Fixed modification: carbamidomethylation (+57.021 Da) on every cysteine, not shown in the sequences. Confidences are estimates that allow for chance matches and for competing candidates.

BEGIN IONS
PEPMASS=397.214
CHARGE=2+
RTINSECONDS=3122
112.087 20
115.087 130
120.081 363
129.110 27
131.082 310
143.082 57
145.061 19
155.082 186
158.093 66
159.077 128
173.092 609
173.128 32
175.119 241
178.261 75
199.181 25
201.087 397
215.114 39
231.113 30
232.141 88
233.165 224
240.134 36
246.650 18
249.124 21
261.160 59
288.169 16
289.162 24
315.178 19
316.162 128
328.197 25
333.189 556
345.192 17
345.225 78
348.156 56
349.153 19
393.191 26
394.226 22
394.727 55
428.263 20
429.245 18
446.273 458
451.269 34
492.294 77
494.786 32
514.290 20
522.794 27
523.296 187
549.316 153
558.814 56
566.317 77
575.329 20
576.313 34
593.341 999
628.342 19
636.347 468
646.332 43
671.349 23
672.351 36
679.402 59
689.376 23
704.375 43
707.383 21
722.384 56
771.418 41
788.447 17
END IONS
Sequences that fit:
* AEFITGR (confidence 0.99)
Molecular formula: C35H56N10O11 | Intensity explained: 68% | Bond coverage: 6 of 6 | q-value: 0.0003 | Measured neutral mass: 792.413 Da | Residues the ladder does not order: none
Assigned peaks: 175.119 (y1 +R); 232.141 (y2 +G); 333.189 (y3 +T); 446.273 (y4 +I); 593.341 (y5 +F); 722.384 (y6 +E); 201.087 (b2 +AE); 348.156 (b3 +F); 158.093 (y1-NH3); 215.114 (y2-NH3); 315.178 (y3-H2O); 316.162 (y3-NH3); 428.263 (y4-H2O); 429.245 (y4-NH3); 575.329 (y5-H2O); 576.313 (y5-NH3); 288.169 (y5-H2O++); 704.375 (y6-H2O); 173.092 (a2); 131.082 (int(TG-CO)); 159.077 (int(TG)); 233.165 (int(FI-CO)); 261.160 (int(FI)); 112.087 (imm(R-NH3)); 120.081 (imm(F))

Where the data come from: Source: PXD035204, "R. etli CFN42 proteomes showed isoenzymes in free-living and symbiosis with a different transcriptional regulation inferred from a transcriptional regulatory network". This sample is of Rhizobium etli CFN 42 origin. Experimental condition: strain: CFN42; material: free-living cells; setting: free-living culture; time: 6 h growth; medium: minimal medium with ammonium chloride and succinate. The proteins had been digested by trypsin. Acquisition details: instrument LTQ, fragmentation HCD.